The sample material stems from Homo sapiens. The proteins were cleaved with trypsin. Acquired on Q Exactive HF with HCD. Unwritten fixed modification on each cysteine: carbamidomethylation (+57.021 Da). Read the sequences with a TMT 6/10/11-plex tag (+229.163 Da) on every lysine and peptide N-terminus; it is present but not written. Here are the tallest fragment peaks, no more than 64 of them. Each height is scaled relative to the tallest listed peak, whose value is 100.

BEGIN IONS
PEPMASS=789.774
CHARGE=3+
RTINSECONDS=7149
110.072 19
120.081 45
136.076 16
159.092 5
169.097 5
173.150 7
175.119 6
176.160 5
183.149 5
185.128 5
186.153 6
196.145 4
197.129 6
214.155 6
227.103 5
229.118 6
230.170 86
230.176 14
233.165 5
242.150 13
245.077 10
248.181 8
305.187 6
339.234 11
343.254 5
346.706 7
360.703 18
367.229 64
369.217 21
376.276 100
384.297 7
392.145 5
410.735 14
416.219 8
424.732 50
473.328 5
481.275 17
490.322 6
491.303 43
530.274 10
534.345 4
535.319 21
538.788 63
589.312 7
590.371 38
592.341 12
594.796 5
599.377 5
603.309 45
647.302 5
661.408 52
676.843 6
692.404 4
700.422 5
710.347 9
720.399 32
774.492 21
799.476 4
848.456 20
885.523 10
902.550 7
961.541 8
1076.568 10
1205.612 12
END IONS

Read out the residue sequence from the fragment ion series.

Precursor m/z 789.774 at 3+ works out to 2366.300 Da neutral mass.

y-ion series, C-terminus onward, starting at 19.018 (water plus a proton):
y1 376.276: +357.258 = K(+229.16)
y2 491.303: +115.027 = D
y3 590.371: +99.068 = V
y4 661.408: +71.037 = A
y5 774.492: +113.084 = L/I
y6 902.550: +128.058 = Q
Last y -> MH+ (whole peptide): 1464.76 = a stretch of undetermined residues

b ladder from the N-terminus, baseline proton = 1.007:
b1 367.229: +366.222 = H with the terminal +229.16
b3 535.319: +168.090 = perhaps A + P (order unknown)
b4 592.341: +57.022 = G
b5 720.399: +128.058 = Q
b6 848.456: +128.057 = Q
b7 961.541: +113.085 = L/I
b8 1076.568: +115.027 = D
b9 1205.612: +129.044 = E

Joining the ladders at b 1205.612 and y 902.550: 260.15 = perhaps F + L/I (order unknown)

Putting the steps together: H[168.090]GQQLDE[260.15]QLAVDK. This is not a full sequence. L is written for L/I.

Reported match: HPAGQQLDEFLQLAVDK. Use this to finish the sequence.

PA accounts for the 168.090 gap (calc. 168.090).
FL accounts for the 260.15 gap (calc. 260.152).
The whole peptide comes to 2366.300 Da, against 2366.300 measured.

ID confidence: 99%
Fragment matches:
  376.276 y1+
  230.170 tag ion
  367.229 b1+
  538.788 b8++
  661.408 y4+
  424.732 b6++
  120.081 imm F
  603.309 b9++
  491.303 y2+
  590.371 y3+
  720.399 b5+
  774.492 y5+
  535.319 b3+
  848.456 b6+
  110.072 imm H
  360.703 b5++
  481.275 b7++
  242.150 int. QL
  592.341 b4+
  1205.612 b9+
  339.234 a1+
  530.274 b8-NH3++
  885.523 y6-NH3+
  1076.568 b8+
  245.077 int. DE
  416.219 b6-NH3++
  961.541 b7+
  902.550 y6+
  676.843 b10++
  229.118 int. LD
  214.155 int. QL-CO
  169.097 int. PA
  392.145 int. DEF
  594.796 b9-NH3++
  185.128 int. LA
  692.404 a5+